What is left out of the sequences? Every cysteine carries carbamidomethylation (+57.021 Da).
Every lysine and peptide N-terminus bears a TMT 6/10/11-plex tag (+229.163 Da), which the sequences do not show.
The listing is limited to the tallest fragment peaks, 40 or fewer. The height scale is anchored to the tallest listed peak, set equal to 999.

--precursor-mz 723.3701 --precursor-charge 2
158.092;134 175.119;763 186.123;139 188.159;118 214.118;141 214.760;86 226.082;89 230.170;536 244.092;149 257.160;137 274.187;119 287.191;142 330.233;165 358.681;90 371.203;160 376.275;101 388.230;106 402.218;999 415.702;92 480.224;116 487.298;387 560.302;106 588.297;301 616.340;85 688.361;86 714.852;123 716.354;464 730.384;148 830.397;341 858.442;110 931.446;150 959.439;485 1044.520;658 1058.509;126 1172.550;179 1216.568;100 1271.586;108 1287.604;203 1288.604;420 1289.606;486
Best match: GDWQNEVNVR
Match confidence: very high
PTMs: only the fixed ones | Theoretical neutral mass: 1444.7262 Da | Precursor error: -0.4 ppm | Share of listed intensity explained: 78% | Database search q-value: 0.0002
Annotated peaks:
158.092;134 [y1-NH3] 175.119;763 [y1] 186.123;139 [internal-VN-CO] 188.159;118 [unassigned] 214.118;141 [internal-VN] 214.760;86 [unassigned] 226.082;89 [internal-NE-H2O] 230.170;536 [cleaved tag] 244.092;149 [internal-NE] 257.160;137 [y2-NH3] 274.187;119 [y2] 287.191;142 [b1] 330.233;165 [unassigned] 358.681;90 [unassigned] 371.203;160 [y3-NH3] 376.275;101 [unassigned] 388.230;106 [y3] 402.218;999 [b2] 415.702;92 [unassigned] 480.224;116 [unassigned] 487.298;387 [y4] 560.302;106 [a3] 588.297;301 [b3] 616.340;85 [y5] 688.361;86 [a4] 714.852;123 [p-NH3^2+] 716.354;464 [b4] 730.384;148 [y6] 830.397;341 [b5] 858.442;110 [y7] 931.446;150 [a6] 959.439;485 [b6] 1044.520;658 [y8] 1058.509;126 [b7] 1172.550;179 [b8] 1216.568;100 [unassigned] 1271.586;108 [unassigned] 1287.604;203 [unassigned] 1288.604;420 [unassigned] 1289.606;486 [unassigned]

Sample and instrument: The digestion used trypsin.